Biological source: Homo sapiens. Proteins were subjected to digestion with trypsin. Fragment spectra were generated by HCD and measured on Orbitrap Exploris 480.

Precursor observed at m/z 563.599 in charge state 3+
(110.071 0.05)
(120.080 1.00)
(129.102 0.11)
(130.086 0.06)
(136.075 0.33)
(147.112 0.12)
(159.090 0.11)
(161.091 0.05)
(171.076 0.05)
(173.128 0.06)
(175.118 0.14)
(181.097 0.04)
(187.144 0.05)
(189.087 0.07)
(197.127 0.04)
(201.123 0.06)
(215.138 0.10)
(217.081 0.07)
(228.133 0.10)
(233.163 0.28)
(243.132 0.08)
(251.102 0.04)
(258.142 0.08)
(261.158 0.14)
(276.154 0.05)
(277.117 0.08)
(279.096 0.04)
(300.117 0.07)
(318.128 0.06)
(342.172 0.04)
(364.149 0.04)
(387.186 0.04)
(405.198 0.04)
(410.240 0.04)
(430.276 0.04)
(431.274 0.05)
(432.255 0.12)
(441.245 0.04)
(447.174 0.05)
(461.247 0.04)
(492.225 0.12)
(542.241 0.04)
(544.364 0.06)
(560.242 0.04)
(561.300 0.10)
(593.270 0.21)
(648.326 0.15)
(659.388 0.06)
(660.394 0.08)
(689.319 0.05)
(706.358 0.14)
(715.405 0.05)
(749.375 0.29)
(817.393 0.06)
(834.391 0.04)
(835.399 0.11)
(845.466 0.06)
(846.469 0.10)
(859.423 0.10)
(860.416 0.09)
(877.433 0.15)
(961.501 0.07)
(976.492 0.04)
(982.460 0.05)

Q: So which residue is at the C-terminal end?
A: It is lysine (K).

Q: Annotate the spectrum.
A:
  147.112 y(1)
  276.154 y(2)
  405.198 y(3)
  492.225 y(4)
  593.270 y(5)
  706.358 y(6)
  835.399 y(7)
  982.460 y(8)
  243.132 b(2)
  560.242 b(5)
  129.102 y(1)-H2O
  130.086 y(1)-NH3
  258.142 y(2)-H2O
  387.186 y(3)-H2O
  817.393 y(7)-H2O
  542.241 b(5)-H2O
  689.319 b(6)-H2O
  215.138 a(2)
  300.117 int. ETS-H2O
  318.128 int. ETS
  364.149 int. SEF
  120.080 immonium F

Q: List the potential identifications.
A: {"LETSEFFELTSEEK": 0.99}
Probable second peptide in the scan: LFIGGLNVQTSESGLR [z=3] - y(1) 175.118, b(2) 261.158, y(4) 432.255, y(6) 648.326, b(7) 715.405, y(7) 749.375, y(8) 877.433